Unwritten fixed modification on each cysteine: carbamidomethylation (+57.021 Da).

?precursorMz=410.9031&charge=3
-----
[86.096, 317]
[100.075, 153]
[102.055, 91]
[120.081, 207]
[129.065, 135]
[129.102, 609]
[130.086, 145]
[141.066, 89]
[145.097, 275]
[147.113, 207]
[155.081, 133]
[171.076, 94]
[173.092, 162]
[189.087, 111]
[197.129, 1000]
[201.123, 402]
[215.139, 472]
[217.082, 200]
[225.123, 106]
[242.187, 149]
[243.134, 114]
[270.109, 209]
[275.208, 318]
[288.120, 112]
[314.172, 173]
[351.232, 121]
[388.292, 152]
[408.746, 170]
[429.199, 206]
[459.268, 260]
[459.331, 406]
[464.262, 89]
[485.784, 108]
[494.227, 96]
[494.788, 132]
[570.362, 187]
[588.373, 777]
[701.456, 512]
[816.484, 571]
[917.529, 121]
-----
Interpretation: ELATDIEALKK [high, 99%]
Chemical formula: C54H95N13O19
Calculated monoisotopic mass: 1229.6867 Da
Mass error: +0.6 ppm
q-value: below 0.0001
Observed mass: 1229.687 Da
Peak annotations: y1 = 147.113 | y2 = 275.208 | y3 = 388.292 | y4 = 459.331 | y5 = 588.373 | y6 = 701.456 | y6 2+ = 351.232 | y7 = 816.484 | y7 2+ = 408.746 | y8 = 917.529 | y8 2+ = 459.268 | y9 2+ = 494.788 | b2 = 243.134 | b3 = 314.172 | y1-H2O = 129.102 | y1-NH3 = 130.086 | y5-H2O = 570.362 | y9-H2O 2+ = 485.784 | b2-H2O = 225.123 | a1 = 102.055 | a2 = 215.139 | int. AT-CO = 145.097 | int. AT-H2O = 155.081 | int. AT = 173.092 | int. TD-CO = 189.087 | int. TD = 217.082 | int. LK = 242.187 | int. ATD-H2O = 270.109 | int. ATD = 288.120 | int. DIEA = 429.199 | L/I immonium = 86.096

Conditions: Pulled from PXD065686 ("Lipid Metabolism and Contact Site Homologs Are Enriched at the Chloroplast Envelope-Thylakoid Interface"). Sampled organism(s): Lathyrus oleraceus. Experimental condition: material: chloroplast membrane fraction; extract: sucrose gradient membrane fraction, in-gel tryptic digest. The protein sample was treated with trypsin for digestion. The instrument in this experiment was Orbitrap Eclipse.